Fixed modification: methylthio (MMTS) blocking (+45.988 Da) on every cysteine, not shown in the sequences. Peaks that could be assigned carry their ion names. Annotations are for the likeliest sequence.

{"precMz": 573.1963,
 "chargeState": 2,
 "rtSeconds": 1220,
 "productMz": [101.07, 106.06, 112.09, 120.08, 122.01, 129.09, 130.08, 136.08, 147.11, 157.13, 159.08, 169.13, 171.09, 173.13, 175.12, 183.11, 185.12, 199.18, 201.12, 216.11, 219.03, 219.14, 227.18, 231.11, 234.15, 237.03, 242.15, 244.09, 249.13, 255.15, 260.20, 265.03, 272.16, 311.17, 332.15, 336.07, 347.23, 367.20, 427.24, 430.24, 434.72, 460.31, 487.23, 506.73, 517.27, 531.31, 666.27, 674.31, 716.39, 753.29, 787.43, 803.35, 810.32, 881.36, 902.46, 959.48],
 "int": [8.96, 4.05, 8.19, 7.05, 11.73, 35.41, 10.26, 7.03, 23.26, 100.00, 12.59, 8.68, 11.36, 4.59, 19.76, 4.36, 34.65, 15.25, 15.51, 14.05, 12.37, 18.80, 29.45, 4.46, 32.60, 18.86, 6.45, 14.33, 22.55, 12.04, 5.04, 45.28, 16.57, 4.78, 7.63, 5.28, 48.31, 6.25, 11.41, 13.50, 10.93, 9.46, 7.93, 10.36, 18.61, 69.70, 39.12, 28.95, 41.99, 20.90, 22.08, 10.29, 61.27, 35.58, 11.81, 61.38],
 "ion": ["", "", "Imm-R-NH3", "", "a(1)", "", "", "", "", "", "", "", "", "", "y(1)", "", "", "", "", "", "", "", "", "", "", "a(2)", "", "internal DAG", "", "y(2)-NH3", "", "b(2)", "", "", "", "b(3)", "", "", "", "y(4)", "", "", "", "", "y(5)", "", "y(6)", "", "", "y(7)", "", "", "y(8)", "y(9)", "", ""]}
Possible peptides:
- CDAGSCSGTPR, 0.99
Bonds covered: 7 of 10
Observed mass: 1144.378 Da
Order taken from the database: C1-D2, G8-P10

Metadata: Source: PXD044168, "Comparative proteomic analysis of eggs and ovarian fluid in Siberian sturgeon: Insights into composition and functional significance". The sample originates from Acipenser baerii. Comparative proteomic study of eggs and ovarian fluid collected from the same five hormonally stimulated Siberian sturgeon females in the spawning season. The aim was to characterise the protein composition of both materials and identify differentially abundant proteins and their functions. Enzyme: trypsin. The instrument used was Orbitrap Exploris 480.